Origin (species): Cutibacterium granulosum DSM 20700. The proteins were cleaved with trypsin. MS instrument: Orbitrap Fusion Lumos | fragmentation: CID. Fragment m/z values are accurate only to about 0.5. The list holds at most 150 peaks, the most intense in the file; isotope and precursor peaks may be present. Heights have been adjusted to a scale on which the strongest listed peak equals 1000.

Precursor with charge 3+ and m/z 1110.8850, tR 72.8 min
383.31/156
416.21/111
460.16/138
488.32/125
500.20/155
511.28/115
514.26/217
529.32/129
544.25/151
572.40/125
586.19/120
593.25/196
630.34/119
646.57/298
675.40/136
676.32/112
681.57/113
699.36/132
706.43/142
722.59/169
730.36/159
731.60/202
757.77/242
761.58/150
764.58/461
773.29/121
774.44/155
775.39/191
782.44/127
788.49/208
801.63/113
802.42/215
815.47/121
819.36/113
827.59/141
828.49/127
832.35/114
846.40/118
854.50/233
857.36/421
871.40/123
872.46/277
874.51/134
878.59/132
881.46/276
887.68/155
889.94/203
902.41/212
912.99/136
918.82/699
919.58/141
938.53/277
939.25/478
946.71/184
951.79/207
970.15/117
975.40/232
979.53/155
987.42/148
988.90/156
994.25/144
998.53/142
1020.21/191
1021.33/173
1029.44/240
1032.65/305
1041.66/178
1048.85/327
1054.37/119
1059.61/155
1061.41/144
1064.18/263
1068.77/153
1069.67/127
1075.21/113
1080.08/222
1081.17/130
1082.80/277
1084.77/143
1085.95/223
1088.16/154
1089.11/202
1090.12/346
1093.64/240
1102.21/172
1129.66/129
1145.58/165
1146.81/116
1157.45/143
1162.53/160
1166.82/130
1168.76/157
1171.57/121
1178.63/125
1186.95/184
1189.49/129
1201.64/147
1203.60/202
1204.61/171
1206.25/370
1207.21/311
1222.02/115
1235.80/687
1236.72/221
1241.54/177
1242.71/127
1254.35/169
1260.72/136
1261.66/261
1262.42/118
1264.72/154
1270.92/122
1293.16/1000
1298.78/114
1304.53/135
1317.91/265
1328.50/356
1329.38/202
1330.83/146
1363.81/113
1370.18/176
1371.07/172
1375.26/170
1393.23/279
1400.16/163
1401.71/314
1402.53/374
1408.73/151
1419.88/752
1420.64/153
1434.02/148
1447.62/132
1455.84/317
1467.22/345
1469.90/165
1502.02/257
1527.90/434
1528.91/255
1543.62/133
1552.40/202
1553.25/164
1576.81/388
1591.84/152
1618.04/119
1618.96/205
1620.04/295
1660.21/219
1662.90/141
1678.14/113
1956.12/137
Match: NLTAEFADLM[+15.9949]LGYYGKPIGDLNPDIVEM[+15.9949]AK
Match probability: 0.99
Mods: oxidation on M10 and oxidation on M28 | Monoisotopic mass: 3329.6200 Da | Precursor mass error: +4.0 ppm | Share of listed intensity explained: 19% | Backbone bonds with an ion: 15 of 29 | Protein's organism: Cutibacterium granulosum | Observed mass: 3329.633 Da
Fragment assignments: {"764.58": "y14²⁺", "1527.90": "y14", "857.36": "y16²⁺", "1328.50": "y24²⁺", "1048.85": "y19²⁺", "1455.84": "b13", "1401.71": "y25²⁺", "1032.65": "y9", "938.53": "y17²⁺", "1317.91": "y12", "1502.02": "y27²⁺", "1528.91": "y14 iso1", "1093.64": "b20²⁺", "1618.96": "b14", "1552.40": "y28²⁺", "1020.21": "y18²⁺", "383.31": "b4-NH3", "1264.72": "a12", "706.43": "y6", "1260.72": "y11", "529.32": "b5", "1178.63": "y21²⁺"}